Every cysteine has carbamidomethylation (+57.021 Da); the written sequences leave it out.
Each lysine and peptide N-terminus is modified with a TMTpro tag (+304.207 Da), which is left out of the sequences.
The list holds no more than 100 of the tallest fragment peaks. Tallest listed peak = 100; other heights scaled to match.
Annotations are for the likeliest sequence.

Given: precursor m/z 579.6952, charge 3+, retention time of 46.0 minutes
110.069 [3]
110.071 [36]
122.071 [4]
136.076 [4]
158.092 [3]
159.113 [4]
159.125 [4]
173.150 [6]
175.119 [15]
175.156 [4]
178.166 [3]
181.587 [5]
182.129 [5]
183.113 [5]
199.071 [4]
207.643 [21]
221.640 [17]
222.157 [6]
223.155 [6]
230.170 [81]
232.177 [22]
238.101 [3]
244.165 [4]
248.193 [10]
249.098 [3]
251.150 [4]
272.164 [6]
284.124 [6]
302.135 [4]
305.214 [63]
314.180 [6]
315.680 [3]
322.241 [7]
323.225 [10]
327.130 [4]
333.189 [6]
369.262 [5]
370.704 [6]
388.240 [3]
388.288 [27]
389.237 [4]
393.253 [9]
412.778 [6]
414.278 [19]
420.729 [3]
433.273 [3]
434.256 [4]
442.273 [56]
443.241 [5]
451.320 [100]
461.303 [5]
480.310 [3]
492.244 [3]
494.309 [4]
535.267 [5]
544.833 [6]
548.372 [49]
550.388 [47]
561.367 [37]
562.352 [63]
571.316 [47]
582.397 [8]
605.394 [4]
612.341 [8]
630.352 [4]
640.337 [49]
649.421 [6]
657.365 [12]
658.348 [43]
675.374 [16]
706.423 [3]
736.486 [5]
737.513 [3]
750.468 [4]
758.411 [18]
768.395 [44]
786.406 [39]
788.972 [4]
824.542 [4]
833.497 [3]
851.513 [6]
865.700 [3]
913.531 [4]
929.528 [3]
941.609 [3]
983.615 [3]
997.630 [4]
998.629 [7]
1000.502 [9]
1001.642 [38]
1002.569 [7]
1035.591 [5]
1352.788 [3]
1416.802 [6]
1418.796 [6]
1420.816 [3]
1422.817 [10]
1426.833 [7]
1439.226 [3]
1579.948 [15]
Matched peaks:
m/z 136.076: immonium Y
m/z 305.214: cleaved tag
m/z 369.262: b1^2
m/z 412.778: b2^2
m/z 451.320: y1
m/z 494.309: b3^2
m/z 544.833: b4^2
m/z 548.372: y2
m/z 649.421: y3
m/z 737.513: b1
m/z 750.468: y4
m/z 824.542: b2
m/z 913.531: y5
Possible sequences:
1) KSYTTPK (prob. 0.90)
Molecular formula: C61[13C]21H136N12[15N]6O21
Error: -0.9 ppm
Bond coverage: 6 of 6
Source protein: Ubiquitin-ribosomal protein eS31 fusion protein (Rps27a, P62983)
Location: 83-89
Organism: Mus musculus
Neutral mass: 1736.064 Da
Stretches of unproven order: none
Probably co-isolated: HESQVDSVVK, charge 3, m/z 579.33; its peaks: y2 550.388, b2 571.316, b3 658.348, y4 736.486, b4 786.406, y5 851.513, b6 1000.502

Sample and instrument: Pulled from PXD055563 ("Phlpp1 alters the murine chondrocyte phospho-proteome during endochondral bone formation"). Sample origin: Mus musculus. Conditions of this sample: material: chondrocytes; extract: total protein (unenriched); fraction: 08. Enzyme used for proteolysis: trypsin. Tandem mass spectra were obtained on Orbitrap Fusion Lumos.